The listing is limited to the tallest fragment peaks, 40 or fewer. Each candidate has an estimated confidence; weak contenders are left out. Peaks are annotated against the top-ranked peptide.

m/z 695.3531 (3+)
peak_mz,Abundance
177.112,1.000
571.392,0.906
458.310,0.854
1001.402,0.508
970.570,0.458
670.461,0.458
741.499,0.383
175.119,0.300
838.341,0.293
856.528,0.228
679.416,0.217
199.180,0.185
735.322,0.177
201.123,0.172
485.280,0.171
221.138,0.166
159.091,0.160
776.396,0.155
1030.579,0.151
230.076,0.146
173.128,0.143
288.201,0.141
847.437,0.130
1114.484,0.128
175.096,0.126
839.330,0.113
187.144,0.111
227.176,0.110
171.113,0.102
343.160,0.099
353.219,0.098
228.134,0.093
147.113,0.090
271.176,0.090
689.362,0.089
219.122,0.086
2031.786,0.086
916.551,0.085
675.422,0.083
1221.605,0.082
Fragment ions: 175.119 is y1 | 288.201 is y2 | 458.310 is y4 | 571.392 is y5 | 670.461 is y6 | 741.499 is y7 | 856.528 is y8 | 970.570 is y9 | 735.322 is b7 | 838.341 is b8 | 1001.402 is b9 | 1114.484 is b10 | 271.176 is y2-NH3 | 847.437 is y16-H2O^2+ | 171.113 is int. AV | 199.180 is int. IL-CO | 227.176 is int. IL | 228.134 is int. LN | 230.076 is int. ND | 343.160 is int. LND
Top candidate: KDEASGFCYLNDAVLGILR [high, 99%]
PTMs: none; Chemical formula: C92H146N24O29S; Calculated monoisotopic mass: 2083.0408 Da; Mass error: -1.6 ppm; Bonds covered: 11 of 18; Protein: Histone deacetylase 8 (HDAC8, Q9BY41); Location: 146-164; Species: Homo sapiens; Neutral mass: 2083.037 Da

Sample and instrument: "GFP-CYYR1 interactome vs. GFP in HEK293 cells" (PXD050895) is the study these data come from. Material from Homo sapiens was analysed. Sample conditions: strain: HEK293; material: cell lysate; extract: GFP-Trap affinity pull-down. The peptides result from digestion with trypsin. The peptide ions were fragmented by HCD; the mass spectrometer was Q Exactive HF-X.